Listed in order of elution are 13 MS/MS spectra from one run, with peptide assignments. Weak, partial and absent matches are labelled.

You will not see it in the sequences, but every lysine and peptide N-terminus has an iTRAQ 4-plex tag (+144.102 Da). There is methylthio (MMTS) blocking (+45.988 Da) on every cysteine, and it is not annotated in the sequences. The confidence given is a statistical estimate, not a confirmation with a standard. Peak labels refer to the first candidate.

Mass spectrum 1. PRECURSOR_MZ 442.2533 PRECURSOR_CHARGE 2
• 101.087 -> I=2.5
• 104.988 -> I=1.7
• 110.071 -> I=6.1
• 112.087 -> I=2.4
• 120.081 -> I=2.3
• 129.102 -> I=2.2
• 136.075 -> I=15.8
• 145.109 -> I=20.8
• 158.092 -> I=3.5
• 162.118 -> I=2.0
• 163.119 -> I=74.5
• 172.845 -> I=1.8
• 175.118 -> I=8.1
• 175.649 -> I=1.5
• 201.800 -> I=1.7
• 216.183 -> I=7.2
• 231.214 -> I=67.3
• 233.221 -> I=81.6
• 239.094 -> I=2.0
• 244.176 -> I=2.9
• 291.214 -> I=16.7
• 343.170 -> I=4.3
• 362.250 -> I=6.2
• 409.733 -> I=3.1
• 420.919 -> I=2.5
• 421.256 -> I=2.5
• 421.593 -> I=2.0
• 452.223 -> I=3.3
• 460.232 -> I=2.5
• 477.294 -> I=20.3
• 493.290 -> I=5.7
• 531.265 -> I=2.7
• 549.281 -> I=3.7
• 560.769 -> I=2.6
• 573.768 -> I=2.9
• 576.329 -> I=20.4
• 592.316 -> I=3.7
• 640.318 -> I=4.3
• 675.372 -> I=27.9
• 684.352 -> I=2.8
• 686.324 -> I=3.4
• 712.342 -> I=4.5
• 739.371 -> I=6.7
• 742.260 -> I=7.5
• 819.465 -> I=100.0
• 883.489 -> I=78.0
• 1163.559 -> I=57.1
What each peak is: nothing assigned
Call: unassigned
Measured neutral mass: 882.492 Da

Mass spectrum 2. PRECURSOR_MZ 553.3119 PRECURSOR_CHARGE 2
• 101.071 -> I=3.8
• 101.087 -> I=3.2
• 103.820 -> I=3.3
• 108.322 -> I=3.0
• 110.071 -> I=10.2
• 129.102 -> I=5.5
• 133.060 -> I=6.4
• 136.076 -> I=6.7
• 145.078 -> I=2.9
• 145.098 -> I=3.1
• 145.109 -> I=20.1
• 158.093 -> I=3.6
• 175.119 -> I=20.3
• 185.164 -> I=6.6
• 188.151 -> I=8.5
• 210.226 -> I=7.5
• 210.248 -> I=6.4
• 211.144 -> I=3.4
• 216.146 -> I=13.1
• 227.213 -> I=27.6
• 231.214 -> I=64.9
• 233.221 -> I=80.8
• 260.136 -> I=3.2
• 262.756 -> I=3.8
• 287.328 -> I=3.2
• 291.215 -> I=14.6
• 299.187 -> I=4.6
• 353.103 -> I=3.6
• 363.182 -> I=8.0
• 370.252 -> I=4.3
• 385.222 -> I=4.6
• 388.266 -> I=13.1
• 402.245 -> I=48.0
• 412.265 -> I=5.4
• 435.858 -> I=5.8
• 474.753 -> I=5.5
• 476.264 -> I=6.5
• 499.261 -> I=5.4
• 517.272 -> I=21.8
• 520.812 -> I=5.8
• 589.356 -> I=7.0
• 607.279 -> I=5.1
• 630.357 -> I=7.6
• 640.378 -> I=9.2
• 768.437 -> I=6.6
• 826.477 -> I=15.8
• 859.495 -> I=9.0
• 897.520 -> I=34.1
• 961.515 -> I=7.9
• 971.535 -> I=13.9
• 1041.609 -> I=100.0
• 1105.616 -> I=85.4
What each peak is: cleaved tag at 145.109, y1-NH3 at 158.093, y1 at 175.119, b2 at 363.182, y4-NH3 at 385.222, y4 at 402.245, b3 at 476.264, y5-H2O at 499.261, y5 at 517.272, b4 at 589.356, y6 at 630.357, p at 1105.616
Call: MSLIDGGLR [likely]
Measured neutral mass: 1104.609 Da

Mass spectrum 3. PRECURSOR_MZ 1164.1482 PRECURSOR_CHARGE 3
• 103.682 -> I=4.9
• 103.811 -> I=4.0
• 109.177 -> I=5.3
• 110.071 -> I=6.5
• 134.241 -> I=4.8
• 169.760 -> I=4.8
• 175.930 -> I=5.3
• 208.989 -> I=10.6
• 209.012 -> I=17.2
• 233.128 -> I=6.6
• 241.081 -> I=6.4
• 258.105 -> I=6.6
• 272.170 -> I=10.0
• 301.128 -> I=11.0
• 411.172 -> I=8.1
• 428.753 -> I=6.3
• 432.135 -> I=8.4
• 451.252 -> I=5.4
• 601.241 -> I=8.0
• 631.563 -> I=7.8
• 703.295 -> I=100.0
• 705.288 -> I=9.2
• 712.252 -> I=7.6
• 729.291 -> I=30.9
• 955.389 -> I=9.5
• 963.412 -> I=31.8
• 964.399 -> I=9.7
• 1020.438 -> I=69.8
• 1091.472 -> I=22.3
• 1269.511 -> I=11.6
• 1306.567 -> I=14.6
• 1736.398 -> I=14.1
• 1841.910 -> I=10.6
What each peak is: nothing assigned
Call: no confident match
Measured neutral mass: 3489.423 Da

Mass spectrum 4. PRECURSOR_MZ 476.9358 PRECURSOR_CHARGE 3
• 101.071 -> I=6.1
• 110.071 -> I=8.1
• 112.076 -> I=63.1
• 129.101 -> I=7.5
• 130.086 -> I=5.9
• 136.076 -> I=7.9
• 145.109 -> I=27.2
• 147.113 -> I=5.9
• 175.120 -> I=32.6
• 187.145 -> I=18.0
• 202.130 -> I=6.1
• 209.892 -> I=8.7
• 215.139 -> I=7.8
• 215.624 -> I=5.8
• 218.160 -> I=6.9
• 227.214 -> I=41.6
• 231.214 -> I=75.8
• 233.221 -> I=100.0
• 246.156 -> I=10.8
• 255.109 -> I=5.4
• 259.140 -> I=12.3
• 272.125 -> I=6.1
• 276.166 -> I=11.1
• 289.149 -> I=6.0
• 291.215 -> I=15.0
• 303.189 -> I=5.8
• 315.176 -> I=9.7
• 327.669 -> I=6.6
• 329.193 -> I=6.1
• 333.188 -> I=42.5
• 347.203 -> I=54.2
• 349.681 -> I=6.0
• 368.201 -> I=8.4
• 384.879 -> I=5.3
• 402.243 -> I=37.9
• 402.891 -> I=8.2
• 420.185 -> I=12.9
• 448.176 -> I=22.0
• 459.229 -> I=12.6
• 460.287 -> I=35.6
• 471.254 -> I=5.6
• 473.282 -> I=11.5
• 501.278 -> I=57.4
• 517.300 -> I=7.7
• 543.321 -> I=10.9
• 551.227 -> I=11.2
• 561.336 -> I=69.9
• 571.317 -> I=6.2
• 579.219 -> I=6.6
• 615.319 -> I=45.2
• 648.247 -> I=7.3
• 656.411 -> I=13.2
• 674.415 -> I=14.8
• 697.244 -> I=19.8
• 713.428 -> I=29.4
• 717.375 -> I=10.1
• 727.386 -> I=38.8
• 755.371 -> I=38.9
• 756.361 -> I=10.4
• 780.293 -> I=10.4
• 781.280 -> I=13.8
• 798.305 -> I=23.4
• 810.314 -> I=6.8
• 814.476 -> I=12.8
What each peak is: cleaved tag at 145.109, y1 at 175.120, y4++ at 215.624, y2 at 246.156, b3 at 459.229, p-NH3+++ at 471.254, y5 at 501.278, b5 at 615.319, y7 at 713.428, y8 at 814.476
Call: AENGVTIVASPAR [likely]
Measured neutral mass: 1427.786 Da

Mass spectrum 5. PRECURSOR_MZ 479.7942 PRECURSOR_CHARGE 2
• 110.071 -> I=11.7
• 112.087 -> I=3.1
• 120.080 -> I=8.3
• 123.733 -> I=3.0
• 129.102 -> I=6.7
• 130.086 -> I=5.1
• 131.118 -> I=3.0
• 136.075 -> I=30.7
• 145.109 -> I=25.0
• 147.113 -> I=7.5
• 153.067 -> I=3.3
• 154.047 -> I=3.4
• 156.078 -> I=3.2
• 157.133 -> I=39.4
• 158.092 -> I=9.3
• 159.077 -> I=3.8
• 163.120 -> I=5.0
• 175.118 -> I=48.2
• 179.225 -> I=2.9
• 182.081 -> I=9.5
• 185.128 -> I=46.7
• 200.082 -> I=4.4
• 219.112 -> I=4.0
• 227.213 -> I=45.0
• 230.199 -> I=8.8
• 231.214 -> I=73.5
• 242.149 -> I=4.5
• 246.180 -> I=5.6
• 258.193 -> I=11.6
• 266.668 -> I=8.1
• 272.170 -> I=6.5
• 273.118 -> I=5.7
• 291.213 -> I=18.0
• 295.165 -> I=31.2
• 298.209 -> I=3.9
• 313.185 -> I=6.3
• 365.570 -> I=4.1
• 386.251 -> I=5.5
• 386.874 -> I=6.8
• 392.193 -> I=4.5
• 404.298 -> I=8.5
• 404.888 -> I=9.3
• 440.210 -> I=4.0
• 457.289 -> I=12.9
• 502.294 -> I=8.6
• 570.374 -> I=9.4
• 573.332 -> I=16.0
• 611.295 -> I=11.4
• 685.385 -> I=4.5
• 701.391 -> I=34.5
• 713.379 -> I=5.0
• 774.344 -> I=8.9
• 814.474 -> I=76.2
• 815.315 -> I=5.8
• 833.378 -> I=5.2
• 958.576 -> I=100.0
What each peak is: imm R-NH3 at 112.087, cleaved tag at 145.109, y1-NH3 at 158.092, y1 at 175.118, a1 at 230.199, b1 at 258.193, y2-NH3 at 273.118, b2 at 386.251, b3 at 457.289, y4 at 502.294, b4 at 570.374, y5 at 573.332, y6 at 701.391, p at 958.576
Call: LQALVDR [likely]
Measured neutral mass: 957.574 Da

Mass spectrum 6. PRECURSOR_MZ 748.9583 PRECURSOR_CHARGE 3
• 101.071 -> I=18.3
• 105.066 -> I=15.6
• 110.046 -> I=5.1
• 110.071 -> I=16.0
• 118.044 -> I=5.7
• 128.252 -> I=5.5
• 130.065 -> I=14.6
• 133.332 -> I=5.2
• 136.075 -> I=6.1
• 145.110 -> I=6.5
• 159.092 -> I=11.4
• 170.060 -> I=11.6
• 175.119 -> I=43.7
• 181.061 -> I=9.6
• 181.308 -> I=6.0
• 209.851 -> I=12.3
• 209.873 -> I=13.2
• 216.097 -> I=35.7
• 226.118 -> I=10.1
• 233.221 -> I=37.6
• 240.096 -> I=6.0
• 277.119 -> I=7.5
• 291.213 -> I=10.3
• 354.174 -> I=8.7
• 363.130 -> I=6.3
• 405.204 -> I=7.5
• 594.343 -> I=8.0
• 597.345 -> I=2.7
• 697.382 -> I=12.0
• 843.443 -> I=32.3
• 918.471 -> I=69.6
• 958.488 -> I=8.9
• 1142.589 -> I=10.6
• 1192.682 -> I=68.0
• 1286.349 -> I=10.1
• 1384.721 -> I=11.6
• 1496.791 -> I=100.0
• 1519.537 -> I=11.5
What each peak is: nothing assigned
Call: not identified
Measured neutral mass: 2243.853 Da

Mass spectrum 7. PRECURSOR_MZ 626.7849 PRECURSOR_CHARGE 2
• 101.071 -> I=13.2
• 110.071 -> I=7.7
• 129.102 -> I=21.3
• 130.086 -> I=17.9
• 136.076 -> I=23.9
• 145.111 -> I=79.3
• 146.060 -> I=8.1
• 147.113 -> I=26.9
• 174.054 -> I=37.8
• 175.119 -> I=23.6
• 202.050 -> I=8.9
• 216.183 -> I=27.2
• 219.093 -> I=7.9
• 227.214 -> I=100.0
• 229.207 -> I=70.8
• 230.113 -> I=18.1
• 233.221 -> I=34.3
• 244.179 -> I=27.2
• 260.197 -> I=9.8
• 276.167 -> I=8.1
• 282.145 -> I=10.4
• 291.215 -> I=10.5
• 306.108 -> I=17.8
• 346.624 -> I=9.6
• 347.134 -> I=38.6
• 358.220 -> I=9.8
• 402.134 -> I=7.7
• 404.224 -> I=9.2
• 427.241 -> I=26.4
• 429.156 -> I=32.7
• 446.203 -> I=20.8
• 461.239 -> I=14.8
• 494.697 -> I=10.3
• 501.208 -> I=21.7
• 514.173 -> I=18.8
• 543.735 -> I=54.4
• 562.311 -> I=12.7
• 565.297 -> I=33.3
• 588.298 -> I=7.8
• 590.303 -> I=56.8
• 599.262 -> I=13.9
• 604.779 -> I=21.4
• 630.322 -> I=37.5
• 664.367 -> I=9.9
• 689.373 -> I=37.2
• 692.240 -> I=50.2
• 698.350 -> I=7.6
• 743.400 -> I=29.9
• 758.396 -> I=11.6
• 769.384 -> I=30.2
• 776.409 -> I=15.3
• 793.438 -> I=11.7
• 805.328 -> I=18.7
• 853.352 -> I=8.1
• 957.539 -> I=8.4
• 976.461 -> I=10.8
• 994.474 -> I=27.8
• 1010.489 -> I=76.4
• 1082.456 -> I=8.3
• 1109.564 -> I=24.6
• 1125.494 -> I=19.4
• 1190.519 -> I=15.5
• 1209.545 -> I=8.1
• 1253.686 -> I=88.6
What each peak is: nothing assigned
Call: unidentified
Measured neutral mass: 1251.555 Da

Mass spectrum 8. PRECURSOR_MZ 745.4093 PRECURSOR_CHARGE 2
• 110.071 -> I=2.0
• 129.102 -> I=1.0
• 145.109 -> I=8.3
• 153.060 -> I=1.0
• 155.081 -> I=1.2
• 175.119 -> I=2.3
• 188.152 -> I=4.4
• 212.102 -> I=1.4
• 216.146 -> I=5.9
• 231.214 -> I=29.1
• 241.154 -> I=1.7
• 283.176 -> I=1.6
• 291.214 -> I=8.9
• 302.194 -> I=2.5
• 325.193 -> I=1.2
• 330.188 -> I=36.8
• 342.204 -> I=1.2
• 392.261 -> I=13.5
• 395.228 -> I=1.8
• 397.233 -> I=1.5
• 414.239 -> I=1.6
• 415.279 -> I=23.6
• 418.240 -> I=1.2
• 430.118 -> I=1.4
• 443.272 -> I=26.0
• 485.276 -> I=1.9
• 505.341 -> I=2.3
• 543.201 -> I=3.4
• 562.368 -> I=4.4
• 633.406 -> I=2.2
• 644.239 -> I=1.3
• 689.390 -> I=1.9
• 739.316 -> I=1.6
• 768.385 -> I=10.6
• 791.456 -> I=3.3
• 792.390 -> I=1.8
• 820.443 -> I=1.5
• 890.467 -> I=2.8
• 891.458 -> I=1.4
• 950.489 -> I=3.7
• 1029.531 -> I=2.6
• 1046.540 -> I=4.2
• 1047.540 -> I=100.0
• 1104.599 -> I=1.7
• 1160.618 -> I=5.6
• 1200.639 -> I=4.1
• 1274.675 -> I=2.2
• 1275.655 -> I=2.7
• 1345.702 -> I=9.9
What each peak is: nothing assigned
Call: unassigned
Measured neutral mass: 1488.804 Da

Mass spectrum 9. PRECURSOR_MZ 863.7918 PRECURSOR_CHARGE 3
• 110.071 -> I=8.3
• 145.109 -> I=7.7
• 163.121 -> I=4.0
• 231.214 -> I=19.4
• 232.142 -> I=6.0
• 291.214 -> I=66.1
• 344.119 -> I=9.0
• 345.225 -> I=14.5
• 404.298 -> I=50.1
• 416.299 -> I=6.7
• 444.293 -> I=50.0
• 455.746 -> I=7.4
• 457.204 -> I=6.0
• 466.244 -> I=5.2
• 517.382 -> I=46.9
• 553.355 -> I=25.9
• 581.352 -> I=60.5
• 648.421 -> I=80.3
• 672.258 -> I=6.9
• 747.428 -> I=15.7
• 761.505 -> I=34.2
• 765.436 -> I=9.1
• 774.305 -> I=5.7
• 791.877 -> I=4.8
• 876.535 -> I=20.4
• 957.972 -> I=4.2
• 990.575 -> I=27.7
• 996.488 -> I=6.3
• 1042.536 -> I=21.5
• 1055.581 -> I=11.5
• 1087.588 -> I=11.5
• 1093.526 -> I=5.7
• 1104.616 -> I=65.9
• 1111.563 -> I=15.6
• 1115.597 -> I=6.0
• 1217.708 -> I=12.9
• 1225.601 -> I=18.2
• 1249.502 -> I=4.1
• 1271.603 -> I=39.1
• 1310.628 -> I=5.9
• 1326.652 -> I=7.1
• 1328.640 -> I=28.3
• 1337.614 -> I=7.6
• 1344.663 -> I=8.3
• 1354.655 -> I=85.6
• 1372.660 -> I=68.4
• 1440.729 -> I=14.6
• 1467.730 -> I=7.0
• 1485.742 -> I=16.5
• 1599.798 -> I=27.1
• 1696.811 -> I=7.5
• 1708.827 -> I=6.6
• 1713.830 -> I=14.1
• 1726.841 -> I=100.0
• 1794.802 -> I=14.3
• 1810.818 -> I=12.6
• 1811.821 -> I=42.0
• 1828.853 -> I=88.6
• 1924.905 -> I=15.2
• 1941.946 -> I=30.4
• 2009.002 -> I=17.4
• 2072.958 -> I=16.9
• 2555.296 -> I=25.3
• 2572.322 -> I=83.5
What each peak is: cleaved tag at 145.109, y1 at 291.214, y2 at 404.298, y3 at 517.382, y4 at 648.421, y5 at 761.505, b14-NH3 at 1811.821, b14 at 1828.853, b15-NH3 at 1924.905, b15 at 1941.946
Call: M(ox)LLQGYEPSLEPYM(ox)LMILK [possible]
Measured neutral mass: 2588.354 Da

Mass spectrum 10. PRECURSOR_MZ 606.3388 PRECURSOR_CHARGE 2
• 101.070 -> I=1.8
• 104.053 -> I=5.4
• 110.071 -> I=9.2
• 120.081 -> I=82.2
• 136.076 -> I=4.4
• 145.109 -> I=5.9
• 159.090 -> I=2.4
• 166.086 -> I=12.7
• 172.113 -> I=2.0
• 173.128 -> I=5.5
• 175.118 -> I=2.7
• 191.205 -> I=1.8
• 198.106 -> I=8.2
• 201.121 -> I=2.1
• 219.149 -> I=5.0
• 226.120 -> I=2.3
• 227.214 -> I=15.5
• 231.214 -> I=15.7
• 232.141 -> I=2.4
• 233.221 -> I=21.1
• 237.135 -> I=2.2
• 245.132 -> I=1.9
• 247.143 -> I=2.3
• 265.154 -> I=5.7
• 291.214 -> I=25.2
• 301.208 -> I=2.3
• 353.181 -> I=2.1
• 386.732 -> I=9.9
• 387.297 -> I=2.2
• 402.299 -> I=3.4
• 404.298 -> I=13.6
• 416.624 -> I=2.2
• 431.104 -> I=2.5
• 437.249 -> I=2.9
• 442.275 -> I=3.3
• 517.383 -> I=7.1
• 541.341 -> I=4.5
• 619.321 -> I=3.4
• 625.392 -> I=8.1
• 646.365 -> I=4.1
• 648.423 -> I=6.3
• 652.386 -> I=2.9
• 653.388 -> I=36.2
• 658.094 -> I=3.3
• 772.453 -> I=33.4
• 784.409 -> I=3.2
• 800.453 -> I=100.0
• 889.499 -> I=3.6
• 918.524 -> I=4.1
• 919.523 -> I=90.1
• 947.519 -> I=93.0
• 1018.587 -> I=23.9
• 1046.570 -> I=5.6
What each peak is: nothing assigned
Call: not identified
Measured neutral mass: 1210.663 Da

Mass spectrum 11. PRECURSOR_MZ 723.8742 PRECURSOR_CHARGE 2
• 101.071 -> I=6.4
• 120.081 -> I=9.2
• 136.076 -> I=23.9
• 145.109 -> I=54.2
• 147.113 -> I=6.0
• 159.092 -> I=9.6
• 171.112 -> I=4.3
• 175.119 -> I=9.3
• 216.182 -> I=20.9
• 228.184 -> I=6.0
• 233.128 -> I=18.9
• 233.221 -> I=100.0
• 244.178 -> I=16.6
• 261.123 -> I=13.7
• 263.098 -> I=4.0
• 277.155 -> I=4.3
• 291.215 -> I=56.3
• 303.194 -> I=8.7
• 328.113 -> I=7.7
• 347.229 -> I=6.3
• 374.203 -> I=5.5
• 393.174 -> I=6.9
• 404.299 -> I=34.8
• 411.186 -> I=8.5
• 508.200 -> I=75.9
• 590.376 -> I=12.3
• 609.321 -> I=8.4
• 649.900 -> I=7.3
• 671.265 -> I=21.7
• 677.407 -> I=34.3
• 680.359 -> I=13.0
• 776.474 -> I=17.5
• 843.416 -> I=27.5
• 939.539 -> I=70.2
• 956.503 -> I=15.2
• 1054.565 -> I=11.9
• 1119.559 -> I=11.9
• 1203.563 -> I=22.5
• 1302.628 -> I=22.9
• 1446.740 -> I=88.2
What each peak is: nothing assigned
Call: unassigned
Measured neutral mass: 1445.734 Da

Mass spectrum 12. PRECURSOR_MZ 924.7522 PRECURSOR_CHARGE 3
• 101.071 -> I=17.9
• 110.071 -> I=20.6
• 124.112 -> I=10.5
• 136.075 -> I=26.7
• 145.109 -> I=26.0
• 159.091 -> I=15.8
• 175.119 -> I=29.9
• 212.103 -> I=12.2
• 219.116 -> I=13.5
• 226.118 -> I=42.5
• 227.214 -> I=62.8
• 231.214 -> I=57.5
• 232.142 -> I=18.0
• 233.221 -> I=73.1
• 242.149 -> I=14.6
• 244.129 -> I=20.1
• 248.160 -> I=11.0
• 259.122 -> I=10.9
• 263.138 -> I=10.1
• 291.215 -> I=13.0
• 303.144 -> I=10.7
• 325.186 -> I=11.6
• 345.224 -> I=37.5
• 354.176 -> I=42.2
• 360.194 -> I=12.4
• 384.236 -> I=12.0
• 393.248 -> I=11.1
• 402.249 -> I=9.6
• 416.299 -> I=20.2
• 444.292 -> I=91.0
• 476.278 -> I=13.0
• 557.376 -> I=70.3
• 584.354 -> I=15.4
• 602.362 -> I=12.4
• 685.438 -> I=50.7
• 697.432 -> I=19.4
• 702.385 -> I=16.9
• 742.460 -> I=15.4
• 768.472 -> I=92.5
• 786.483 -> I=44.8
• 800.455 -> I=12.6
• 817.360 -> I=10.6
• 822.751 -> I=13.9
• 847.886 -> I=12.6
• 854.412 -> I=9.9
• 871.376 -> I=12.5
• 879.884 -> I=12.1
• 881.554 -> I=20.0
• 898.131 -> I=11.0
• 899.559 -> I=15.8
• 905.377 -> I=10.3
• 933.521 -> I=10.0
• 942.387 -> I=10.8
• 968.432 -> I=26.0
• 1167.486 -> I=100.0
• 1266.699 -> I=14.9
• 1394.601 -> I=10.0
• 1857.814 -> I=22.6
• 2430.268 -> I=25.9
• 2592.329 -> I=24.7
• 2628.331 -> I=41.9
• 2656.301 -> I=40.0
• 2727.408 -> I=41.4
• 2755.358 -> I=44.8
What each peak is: nothing assigned
Call: no reliable match
Measured neutral mass: 2771.235 Da

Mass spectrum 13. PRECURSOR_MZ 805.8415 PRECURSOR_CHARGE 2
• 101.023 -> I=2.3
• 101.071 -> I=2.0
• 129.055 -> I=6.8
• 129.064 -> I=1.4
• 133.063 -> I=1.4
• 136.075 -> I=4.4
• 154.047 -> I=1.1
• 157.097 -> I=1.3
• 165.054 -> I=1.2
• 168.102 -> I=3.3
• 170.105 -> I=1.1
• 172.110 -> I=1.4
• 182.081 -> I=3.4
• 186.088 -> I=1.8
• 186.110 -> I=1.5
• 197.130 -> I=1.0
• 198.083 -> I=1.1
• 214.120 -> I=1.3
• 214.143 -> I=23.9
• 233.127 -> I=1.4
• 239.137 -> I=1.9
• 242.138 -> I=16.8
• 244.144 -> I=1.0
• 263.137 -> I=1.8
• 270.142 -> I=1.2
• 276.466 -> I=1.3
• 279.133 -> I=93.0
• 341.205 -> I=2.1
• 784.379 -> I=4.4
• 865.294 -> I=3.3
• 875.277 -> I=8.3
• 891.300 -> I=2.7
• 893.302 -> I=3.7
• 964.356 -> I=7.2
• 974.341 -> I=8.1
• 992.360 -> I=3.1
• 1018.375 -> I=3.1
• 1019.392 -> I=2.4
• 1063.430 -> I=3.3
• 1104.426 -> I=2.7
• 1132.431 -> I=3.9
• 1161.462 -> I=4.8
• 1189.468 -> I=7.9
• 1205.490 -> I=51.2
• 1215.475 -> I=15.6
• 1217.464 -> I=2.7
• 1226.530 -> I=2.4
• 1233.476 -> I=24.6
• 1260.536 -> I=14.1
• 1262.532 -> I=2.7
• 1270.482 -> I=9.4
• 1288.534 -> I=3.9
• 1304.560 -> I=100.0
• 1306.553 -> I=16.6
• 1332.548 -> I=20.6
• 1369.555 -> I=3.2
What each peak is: nothing assigned
Call: unidentified
Measured neutral mass: 1609.668 Da

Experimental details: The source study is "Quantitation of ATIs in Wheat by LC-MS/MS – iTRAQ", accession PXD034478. The study covers Triticum aestivum and Triticum turgidum subsp. durum. Sample details: material: wholemeal flour (grain); extract: total extractable protein (50% 1-propanol, Tris-HCl, DTT), tryptic peptides; itraq mix: control cultivar (114, 116) and ATI-silenced line (115, 117). For digestion, trypsin was used. Instrument of acquisition: Q Exactive HF.